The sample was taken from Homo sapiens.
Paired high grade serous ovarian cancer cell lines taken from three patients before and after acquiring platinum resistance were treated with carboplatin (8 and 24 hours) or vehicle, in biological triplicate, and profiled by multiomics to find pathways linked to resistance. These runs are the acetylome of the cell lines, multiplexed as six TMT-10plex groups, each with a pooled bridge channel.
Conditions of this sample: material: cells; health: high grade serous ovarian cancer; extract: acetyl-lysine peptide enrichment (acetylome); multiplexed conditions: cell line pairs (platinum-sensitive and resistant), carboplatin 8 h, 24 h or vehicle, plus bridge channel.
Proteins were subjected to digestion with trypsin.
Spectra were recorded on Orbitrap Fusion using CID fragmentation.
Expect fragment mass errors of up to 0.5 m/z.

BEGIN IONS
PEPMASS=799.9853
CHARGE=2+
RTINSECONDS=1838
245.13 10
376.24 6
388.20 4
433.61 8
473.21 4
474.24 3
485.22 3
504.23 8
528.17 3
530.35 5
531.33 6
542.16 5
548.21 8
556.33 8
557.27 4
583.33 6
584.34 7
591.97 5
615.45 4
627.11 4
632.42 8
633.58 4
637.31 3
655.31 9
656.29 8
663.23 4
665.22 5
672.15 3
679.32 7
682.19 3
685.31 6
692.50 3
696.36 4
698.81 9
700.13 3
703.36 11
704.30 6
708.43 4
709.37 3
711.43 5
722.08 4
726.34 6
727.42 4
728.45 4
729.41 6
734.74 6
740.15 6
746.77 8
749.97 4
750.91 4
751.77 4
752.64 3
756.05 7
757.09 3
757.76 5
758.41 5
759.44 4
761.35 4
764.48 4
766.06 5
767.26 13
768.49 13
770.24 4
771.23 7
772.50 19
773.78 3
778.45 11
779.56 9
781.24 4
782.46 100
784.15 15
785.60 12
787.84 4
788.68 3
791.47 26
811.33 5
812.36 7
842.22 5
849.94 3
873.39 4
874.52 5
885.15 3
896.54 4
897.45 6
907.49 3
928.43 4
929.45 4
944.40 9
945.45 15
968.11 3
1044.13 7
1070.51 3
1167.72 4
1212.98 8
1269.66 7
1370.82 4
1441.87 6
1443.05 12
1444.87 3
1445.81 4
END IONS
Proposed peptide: (tmt)-TGPAVAK(ac)AQAGK(tmt)
Estimated probability: 99%
Other candidates: n/a
Modifications: a TMT 6/10/11-plex tag on the N-terminus, acetylation on K7 and a TMT 6/10/11-plex tag on K12
Formula: C65[13C]8H125N17[15N]2O20
Calculated mass: 1597.9557 Da
Mass error: +0.2 ppm
Matched intensity: 16%
Bond coverage: 9 of 11
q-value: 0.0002
Protein's organism: Homo sapiens
Neutral mass: 1597.956 Da
Explained peaks:
| m/z | ion |
|---|---|
| 376.24 | y1 |
| 504.23 | y3 |
| 632.42 | y4 |
| 703.36 | y5 |
| 873.39 | y6 |
| 944.40 | y7 |
| 388.20 | b2 |
| 485.22 | b3 |
| 556.33 | b4 |
| 655.31 | b5 |
| 726.34 | b6 |
| 896.54 | b7 |
| 548.21 | b9++ |
| 685.31 | y5-H2O |
| 637.31 | b5-H2O |
| 708.43 | b6-H2O |
| 633.58 | y4 M+1 |
| 704.30 | y5 M+1 |